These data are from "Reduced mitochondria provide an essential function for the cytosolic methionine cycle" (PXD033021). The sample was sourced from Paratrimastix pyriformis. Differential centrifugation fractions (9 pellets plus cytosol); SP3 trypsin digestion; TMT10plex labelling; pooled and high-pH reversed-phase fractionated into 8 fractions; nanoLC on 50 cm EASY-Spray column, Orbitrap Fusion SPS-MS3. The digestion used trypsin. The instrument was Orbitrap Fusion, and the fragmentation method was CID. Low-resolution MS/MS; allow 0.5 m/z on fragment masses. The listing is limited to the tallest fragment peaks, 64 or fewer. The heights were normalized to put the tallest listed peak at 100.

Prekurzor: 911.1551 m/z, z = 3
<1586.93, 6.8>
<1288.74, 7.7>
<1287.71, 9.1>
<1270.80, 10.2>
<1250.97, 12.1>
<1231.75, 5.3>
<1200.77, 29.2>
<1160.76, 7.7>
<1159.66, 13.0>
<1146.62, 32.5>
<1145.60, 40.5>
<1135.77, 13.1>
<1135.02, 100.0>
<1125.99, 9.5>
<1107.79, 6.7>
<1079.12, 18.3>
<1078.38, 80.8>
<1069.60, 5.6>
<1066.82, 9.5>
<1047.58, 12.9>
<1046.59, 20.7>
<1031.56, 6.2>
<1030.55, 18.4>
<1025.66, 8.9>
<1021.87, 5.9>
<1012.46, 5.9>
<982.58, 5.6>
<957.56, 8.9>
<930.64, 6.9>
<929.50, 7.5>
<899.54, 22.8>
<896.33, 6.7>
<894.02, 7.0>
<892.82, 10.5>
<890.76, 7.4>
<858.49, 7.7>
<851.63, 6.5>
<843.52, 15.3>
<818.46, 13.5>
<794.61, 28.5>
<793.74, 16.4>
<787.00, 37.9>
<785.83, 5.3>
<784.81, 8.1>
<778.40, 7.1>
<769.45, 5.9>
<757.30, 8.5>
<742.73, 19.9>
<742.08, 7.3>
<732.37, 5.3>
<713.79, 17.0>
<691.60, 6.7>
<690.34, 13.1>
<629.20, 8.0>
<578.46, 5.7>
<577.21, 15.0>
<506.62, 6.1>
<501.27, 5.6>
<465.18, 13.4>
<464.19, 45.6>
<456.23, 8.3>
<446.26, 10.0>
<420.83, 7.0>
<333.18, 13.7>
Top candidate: (+229.16)-SALQQTATDPTTGAIDLQLLMTGR - 99%
Modified residues: a TMT 6/10/11-plex tag on the N-terminus
Elemental formula: C113[13C]4H200N31[15N]O40S
Calculated mass: 2730.4425 Da
Intensity explained: 66%
Cleavages seen: 15 of 23
Measured neutral mass: 2730.443 Da
Labelled peaks: 1135.02 b(20)²⁺; 1078.38 b(19)²⁺; 464.19 y(4); 1145.60 b(9); 787.00 b(14)²⁺; 1146.62 b(9) isotope; 1046.59 y(9); 1030.55 b(8); 713.79 b(12)-H2O²⁺; 793.74 y(15)²⁺; 843.52 b(15)²⁺; 577.21 y(5); 333.18 y(3); 818.46 y(7); 465.18 y(4) isotope; 690.34 y(6); 1159.66 y(10); 1047.58 y(9) isotope; 1250.97 b(22)²⁺; 446.26 y(4)-H2O; 1287.71 y(12); 957.56 b(17)²⁺; 757.30 b(5); 858.49 b(6); 1288.74 y(12) isotope; 1160.76 y(10) isotope; 929.50 b(7); 1586.93 y(15); 851.63 y(16)²⁺; 1031.56 b(8) isotope; 501.27 b(3)